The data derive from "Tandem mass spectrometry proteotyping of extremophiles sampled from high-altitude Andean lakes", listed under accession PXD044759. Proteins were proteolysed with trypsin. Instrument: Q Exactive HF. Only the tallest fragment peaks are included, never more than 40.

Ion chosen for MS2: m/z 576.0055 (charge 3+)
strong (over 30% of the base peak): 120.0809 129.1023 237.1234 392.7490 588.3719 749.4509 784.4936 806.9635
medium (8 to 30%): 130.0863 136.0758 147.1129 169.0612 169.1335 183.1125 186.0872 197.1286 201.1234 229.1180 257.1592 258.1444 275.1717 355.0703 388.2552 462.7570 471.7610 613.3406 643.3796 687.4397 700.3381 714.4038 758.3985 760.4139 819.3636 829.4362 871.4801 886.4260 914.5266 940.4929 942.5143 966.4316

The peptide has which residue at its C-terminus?
It is lysine (K).

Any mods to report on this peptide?
No, none.

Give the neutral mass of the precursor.
That works out to 1724.995 Da: (m/z − 1.00728) × 3.

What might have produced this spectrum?
1) IDGFRPGKAPVSIIQK 99%

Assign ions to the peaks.
147.1129: y1 +K; 275.1717: y2 +Q; 388.2552: y3 +I; 588.3719: y5 +SI; 687.4397: y6 +V; 784.4936: y7 +P; 392.7490: y7 2+; 749.4509: y14 2+; 806.9635: y15 2+ +D; 229.1180: b2 +ID; 871.4801: b8; 942.5143: b9 +A; 471.7610: b9 2+; 613.3406: b12 2+ +PVS; 129.1023: y1-H2O; 130.0863: y1-NH3; 257.1592: y2-H2O; 462.7570: b9-H2O 2+; 201.1234: a2; 258.1444: a3; 914.5266: a9; 169.1335: int. PV-CO; 197.1286: int. PV; 120.0809: immonium F

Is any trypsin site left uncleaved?
1, on the C-terminal side of K8.

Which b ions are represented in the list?
b2, b8, b9 and b12.

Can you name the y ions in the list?
y1, y2, y3, y5, y6, y7, y14 and y15.